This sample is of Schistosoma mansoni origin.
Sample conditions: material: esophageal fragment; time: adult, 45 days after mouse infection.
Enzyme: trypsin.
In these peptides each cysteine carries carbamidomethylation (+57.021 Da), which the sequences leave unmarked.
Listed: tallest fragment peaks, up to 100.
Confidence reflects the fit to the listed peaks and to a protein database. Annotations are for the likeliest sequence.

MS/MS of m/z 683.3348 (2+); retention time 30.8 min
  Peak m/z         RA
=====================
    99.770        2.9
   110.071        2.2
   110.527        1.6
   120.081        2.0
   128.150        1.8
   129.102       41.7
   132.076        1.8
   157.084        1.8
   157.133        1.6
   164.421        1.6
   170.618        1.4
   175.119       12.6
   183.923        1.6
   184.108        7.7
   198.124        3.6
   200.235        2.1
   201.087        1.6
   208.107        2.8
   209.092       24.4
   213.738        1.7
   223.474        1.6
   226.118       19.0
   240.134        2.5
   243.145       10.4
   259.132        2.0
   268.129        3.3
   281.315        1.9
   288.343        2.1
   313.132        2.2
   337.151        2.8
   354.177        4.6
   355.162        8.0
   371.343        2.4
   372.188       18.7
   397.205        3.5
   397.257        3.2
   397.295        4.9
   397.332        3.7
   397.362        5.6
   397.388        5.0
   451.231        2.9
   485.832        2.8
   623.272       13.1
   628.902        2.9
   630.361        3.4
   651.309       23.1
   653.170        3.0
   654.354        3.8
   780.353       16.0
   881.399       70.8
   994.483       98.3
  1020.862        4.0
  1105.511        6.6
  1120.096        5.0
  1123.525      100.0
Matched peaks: 120.081 imm(F); 175.119 y(1); 201.087 internal EA; 226.118 b(2)-NH3; 243.145 b(2); 354.177 b(3)-H2O; 355.162 b(3)-NH3; 372.188 b(3); 451.231 y(3); 651.309 y(5); 780.353 y(6); 881.399 y(7); 994.483 y(8); 1105.511 y(9)-H2O; 1123.525 y(9)
Possible peptides: {"NKELTEAEFER": "almost certain"}
PTMs: none
Mass error: -1.6 ppm
Bond coverage: 7 of 10
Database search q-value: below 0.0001
From protein: arginine--tRNA ligase (A0A3Q0KM63)
Location: 286-296